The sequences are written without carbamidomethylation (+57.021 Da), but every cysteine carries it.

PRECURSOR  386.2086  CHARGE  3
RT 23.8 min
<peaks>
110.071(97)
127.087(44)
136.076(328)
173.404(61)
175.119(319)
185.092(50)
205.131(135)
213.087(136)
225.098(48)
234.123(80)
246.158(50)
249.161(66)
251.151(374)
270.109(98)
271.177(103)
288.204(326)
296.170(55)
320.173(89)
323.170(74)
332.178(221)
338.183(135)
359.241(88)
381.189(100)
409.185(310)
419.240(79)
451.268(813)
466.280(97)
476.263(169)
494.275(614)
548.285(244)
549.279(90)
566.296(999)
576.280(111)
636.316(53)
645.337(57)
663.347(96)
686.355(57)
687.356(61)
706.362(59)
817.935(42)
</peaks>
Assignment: LHSVGPDYLR
Conf.: 0.99
Elemental formula: C52H81N15O15; Calculated monoisotopic mass: 1155.6037 Da; Share of listed intensity explained: 82%; Protein: YbaK / prolyl-tRNA synthetases associated domain protein (FEAC_05350, A0A0D8FXB9); Organism: Ferrimicrobium acidiphilum; Neutral mass: 1155.604 Da; Order not fixed by the main ion series: L1-H2, V4-G5
Assigned peaks:
* 175.119 = y1
* 288.204 = y2
* 451.268 = y3
* 566.296 = y4
* 663.347 = y5
* 332.178 = y5 2+
* 251.151 = b2
* 338.183 = b3
* 494.275 = b5
* 296.170 = b6 2+
* 706.362 = b7
* 271.177 = y2-NH3
* 548.285 = y4-H2O
* 645.337 = y5-H2O
* 323.170 = y5-H2O 2+
* 320.173 = b3-H2O
* 419.240 = b4-H2O
* 476.263 = b5-H2O
* 466.280 = a5
* 185.092 = PD-CO internal
* 213.087 = PD internal
* 225.098 = HS internal
* 270.109 = GPD internal
* 381.189 = HSVG internal
* 110.071 = imm. H
* 136.076 = imm. Y

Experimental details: Species of origin: Ferrimicrobium acidiphilum DSM 19497. Sample conditions: strain: DSM 19497; material: cells. Proteolysis was carried out with trypsin. Acquisition details: instrument Orbitrap Fusion, fragmentation HCD.